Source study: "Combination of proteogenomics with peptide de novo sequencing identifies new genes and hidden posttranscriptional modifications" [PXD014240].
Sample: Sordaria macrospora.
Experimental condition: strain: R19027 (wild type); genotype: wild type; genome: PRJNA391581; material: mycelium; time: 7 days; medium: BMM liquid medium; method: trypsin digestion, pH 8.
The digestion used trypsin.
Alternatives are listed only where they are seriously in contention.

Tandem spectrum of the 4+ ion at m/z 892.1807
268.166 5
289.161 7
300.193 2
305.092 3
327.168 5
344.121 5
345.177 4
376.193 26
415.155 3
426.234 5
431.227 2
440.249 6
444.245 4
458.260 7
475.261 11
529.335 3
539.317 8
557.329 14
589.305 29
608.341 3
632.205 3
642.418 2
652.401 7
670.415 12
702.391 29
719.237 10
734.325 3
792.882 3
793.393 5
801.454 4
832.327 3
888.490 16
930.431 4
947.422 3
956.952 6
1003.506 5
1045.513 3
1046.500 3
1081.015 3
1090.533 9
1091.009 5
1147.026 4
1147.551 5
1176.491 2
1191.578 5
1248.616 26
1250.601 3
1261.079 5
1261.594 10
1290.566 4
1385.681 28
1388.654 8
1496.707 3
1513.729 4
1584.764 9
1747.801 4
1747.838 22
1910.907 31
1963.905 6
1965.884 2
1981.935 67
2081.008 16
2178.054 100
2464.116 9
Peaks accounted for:
289.161	y3 +GGR
376.193	y4 +S
475.261	y5 +V
589.305	y6 +N
702.391	y7 +L
801.454	y8 +V
888.490	y9 +S
1003.506	y10 +D
1090.533	y11 +S
1191.578	y12 +T
1248.616	y13 +G
1385.681	y14 +H
1513.729	y15 +Q
792.882	y16++ +A
1747.838	y17 +Y
1910.907	y18 +Y
2081.008	y20 +VA
2178.054	y21 +P
1147.026	y22++ +D
2464.116	y24 +GN
1261.079	y25++ +G
300.193	b3 +VLS
444.245	b5 +GS
557.329	b6 +L
670.415	b7 +L
1388.654	b15
1584.764	b17 +PV
1981.935	b20 +AYY
1496.707	y15-NH3
947.422	y18-NH3++
1081.015	y21-NH3++
426.234	b5-H2O
539.317	b6-H2O
652.401	b7-H2O
1963.905	b20-H2O
529.335	a6
642.418	a7
268.166	int. PVA
305.092	int. SGC(+57.02)
344.121	int. GGND
345.177	int. LSGS
431.227	int. PVAY
Best hit: VLSGSLLSGC(+57.02)AGGNDPVAYYAQHGTSDSVLNVSGGR (0.99)
Elemental formula: C150H237N45O54S
Calculated mass: 3564.6903 Da
Error: +0.9 ppm
Explained intensity: 85%
Protein's organism: Sordaria macrospora
Precursor neutral mass: 3564.694 Da
Order taken from the database: V1-S3, G4-S5, S8-A11, G13-N14, G34-R36